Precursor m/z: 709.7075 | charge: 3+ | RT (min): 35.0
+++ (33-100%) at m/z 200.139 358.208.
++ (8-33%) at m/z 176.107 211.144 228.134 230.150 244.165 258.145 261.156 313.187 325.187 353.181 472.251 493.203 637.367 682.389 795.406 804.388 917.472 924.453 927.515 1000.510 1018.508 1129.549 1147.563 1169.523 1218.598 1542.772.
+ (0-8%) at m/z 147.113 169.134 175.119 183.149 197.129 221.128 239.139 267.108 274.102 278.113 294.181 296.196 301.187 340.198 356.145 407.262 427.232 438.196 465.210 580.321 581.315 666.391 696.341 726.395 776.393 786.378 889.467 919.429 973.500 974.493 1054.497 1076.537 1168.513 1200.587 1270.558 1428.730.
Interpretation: PEEHPTLLTEAPLNPKANR
Reliability: firm
Modified residues: none
Error: -5.3 ppm
Share of listed intensity explained: 26%
Termini: one end was not made by the enzyme
Residues the ladder does not order: P1-E3, P5-L7, T9-E10, P12-L13, P15-N18
Fragment assignments:
- y1, 175.119
- b3, 356.145
- b4, 493.203
- b7, 804.388
- b8, 917.472
- b10, 1147.563
- b11, 1218.598
- b13, 1428.730
- b14, 1542.772
- b7-H2O, 786.378
- b9-H2O, 1000.510
- b10-H2O, 1129.549
- b11-H2O, 1200.587
- a4, 465.210
- a7, 776.393
- internal PLN, 325.187
- internal NPK, 340.198

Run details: The sample was obtained from Mus musculus. Sample details: strain: C57BL/6; material: knee joint cartilage; health: osteoarthritis (anterior cruciate ligament transection). Protein cleavage by trypsin. Acquisition was done on Q Exactive HF.